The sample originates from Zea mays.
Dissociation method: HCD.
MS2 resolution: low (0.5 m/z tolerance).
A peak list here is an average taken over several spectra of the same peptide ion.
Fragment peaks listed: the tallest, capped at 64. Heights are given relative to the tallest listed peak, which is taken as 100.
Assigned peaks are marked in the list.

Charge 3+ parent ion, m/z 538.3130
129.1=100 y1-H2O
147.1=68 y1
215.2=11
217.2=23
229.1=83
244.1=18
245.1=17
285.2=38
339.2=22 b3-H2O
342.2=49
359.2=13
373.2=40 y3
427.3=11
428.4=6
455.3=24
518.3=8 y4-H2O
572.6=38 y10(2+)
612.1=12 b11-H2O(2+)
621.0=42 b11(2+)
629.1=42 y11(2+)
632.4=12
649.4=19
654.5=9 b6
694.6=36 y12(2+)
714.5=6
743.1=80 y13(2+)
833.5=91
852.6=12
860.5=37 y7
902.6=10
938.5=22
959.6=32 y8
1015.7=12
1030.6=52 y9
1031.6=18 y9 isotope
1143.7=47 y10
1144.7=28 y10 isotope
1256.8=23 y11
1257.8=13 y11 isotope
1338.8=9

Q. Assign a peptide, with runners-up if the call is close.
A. KPMILAVARPYPEK
Assignment confidence: firm, 99%

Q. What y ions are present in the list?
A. y1, y3, y7, y8, y9, y10, y11, y12 and y13.

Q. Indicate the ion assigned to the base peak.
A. m/z 129.1 is due to y1-H2O, that is, the last residue (K), charge 1+ after loss of water.

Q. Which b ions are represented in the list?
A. b6 and b11.

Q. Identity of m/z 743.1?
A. At m/z 743.1: y13(2+), corresponding to the last 13 residues (PMILAVARPYPEK), charge 2+.